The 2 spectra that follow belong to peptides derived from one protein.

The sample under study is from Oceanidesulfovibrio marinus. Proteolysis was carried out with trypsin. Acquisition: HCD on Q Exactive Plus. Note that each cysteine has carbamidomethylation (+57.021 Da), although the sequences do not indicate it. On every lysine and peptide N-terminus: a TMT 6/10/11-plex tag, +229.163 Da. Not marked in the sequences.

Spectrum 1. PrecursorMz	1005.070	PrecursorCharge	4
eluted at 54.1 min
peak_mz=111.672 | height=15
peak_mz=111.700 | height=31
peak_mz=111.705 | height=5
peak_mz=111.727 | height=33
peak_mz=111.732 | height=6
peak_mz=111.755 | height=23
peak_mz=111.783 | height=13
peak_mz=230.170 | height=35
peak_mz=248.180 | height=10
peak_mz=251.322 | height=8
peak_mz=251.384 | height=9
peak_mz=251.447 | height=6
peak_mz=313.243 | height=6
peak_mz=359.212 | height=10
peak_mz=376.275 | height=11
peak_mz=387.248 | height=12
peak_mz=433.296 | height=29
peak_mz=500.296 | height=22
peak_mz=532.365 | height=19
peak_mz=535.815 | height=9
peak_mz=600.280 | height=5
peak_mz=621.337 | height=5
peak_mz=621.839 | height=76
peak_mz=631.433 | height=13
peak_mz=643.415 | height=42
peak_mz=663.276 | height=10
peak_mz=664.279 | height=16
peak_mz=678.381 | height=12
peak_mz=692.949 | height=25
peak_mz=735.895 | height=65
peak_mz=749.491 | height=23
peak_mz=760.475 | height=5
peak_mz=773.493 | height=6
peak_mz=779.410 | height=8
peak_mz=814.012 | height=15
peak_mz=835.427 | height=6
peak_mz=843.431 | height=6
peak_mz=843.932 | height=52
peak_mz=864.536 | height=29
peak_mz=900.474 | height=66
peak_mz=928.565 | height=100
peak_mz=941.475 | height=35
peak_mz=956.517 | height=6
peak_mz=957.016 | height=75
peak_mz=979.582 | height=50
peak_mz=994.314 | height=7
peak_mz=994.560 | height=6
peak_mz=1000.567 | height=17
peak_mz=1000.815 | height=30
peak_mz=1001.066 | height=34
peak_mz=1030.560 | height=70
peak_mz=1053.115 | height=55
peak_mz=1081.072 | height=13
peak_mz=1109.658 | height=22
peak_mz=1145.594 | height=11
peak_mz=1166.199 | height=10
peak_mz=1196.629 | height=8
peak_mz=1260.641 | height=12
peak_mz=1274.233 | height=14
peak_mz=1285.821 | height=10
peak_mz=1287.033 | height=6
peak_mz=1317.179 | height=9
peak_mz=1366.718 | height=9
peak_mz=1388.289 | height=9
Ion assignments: y1 +K 376.275, y2 +G 433.296, y3 +V 532.365, y4 +V 631.433, y5 +E 760.475, y7 +PA 928.565, y8 +K 1285.821, y8 2+ 643.415, y9 2+ +V 692.949, y10 2+ +L 749.491, y11 2+ +E 814.012, y12 2+ +T 864.536, y14 2+ +TE 979.582, y15 2+ +F 1053.115, y16 2+ +L 1109.658, y17 2+ +L 1166.199, y19 2+ +SE 1274.233, y21 2+ +LD 1388.289, b1 +E 359.212, b3 +GK 773.493, b3 2+ 387.248, b5 2+ +PE 500.296, b6 2+ +A 535.815, b8 2+ +GD 621.839, b9 2+ +L 678.381, b10 2+ +D 735.895, b11 2+ +S 779.410, b12 2+ +E 843.932, b13 2+ +L 900.474, b14 2+ +L 957.016, b16 2+ +FT 1081.072, b17 2+ +E 1145.594, b19 2+ +TE 1260.641, b20 2+ +L 1317.179, b21 2+ +V 1366.718, parent-H2O 4+ 1000.567, parent-NH3 4+ 1000.815, tag ion 230.170, parent-NH3 4+ iso1 1001.066
Top hit: EGKPEAGDLDSELLFTETELVKPAEVVGK (99%)

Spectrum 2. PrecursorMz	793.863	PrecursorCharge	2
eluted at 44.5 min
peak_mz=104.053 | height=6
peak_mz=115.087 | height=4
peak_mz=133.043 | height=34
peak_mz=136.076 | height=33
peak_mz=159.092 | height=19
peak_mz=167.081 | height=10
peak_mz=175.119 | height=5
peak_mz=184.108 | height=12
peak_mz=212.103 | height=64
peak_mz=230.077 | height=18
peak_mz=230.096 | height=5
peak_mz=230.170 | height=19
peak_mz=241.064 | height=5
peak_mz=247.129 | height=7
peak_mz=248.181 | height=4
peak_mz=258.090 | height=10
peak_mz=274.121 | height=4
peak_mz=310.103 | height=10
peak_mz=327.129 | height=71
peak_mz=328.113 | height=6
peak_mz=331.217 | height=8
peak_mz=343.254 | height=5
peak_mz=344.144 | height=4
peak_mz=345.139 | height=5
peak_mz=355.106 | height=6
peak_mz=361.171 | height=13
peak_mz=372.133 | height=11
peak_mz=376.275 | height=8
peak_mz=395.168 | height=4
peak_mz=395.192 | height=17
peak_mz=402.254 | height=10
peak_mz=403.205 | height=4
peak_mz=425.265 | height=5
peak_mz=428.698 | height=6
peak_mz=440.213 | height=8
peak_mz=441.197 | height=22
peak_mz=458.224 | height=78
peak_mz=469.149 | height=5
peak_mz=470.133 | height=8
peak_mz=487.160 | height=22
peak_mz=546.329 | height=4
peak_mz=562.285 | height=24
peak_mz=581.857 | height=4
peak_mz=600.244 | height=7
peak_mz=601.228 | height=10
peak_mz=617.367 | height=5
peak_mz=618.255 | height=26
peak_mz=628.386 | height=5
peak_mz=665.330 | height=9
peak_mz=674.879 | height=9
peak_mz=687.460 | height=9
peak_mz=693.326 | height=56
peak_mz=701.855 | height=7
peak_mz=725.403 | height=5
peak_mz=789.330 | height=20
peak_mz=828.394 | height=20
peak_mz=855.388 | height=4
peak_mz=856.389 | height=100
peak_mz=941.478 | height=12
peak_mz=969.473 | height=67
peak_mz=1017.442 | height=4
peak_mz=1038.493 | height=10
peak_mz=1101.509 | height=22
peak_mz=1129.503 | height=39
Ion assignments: y2 +DL 247.129, y3 +N 361.171, y4 +P 458.224, y5 +C 618.255, b1 +T 331.217, b2 +A 402.254, b3 +C 562.285, b4 +M 693.326, b5 +Y 856.389, b6 +I 969.473, b7 +C 1129.503, y3-NH3 344.144, y4-H2O 440.213, y4-NH3 441.197, y5-H2O 600.244, y5-NH3 601.228, a4 665.330, a5 828.394, a6 941.478, a7 1101.509, int PN-CO 184.108, int PN 212.103, int ND 230.077, int CP-CO 230.096, int CP 258.090, int IC 274.121, int PND 327.129, int CPN 372.133, int CPND 487.160, immonium M 104.053, immonium C(cam) 133.043, immonium Y 136.076, tag ion 230.170
Top hit: TACMYICPNDL (99%)

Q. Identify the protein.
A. Adenylyl-sulfate reductase subunit beta (aprB, A0A6P1ZM66).

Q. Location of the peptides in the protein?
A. TACMYICPNDL (19-29), EGKPEAGDLDSELLFTETELVKPAEVVGK (116-144).

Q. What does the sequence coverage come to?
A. covered=40; length=167 residues; coverage=24%